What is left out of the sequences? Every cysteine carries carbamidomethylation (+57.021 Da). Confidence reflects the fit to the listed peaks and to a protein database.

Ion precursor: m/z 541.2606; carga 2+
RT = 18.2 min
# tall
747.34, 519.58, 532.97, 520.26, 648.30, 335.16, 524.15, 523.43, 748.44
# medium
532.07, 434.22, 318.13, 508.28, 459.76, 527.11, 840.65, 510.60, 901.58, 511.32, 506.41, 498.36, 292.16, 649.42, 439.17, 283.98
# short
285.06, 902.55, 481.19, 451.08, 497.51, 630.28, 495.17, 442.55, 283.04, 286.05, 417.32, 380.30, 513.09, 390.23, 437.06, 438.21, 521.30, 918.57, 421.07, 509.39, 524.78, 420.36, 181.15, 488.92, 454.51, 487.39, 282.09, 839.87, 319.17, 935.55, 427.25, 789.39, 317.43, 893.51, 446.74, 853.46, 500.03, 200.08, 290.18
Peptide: YK(carb)VEENEK (fair) / (carb)-YKVEENEK (speculative)
Positional isomers that this scan does not fully resolve.
Source protein: Phosphoglucosamine mutase (glmM, O34824)
Protein positions: 382-389
Taxon: Bacillus subtilis
Observed mass: 1080.507 Da
Identified fragments (best match):
318.13  b2-NH3
335.16  b2
390.23  y3
417.32  b3-NH3
434.22  b3
459.76  y7(2+)
532.07  prec-H2O(2+)
630.28  y5-H2O
648.30  y5
649.42  y5 iso1
747.34  y6
748.44  y6 iso1
789.39  b6-NH3
935.55  b7

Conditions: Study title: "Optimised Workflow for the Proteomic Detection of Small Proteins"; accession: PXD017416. The sample was sourced from Bacillus subtilis subsp. subtilis str. 168. The sample: strain: 168 trp+; material: cells; extract: Lys-C digest; method: LTQ Orbitrap Elite, CID. The experiment used CID for fragmentation. Expect fragment mass errors of up to 0.5 m/z.